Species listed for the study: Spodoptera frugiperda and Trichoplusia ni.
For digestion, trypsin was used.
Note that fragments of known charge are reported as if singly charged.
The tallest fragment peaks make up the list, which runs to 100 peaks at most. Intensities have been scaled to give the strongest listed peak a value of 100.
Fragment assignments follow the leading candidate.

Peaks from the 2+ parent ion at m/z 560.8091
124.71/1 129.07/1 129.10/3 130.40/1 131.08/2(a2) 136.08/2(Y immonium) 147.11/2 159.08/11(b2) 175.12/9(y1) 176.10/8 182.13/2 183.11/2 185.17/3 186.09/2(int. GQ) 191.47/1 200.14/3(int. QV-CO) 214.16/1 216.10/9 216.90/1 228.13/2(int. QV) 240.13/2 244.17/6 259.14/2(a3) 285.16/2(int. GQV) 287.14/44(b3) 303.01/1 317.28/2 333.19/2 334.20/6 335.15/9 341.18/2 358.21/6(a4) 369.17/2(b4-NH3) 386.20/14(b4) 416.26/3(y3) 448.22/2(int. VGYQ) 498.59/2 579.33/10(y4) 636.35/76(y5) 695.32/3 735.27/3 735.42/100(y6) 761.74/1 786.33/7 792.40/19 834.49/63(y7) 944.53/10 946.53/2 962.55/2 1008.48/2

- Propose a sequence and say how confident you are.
  TGQVVGYQIR
Certainty: high, 99%

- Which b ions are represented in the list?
  b2, b3 and b4.

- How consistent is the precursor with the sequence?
  Taking 560.8091 as the calculated m/z, the error equals 0.0 ppm.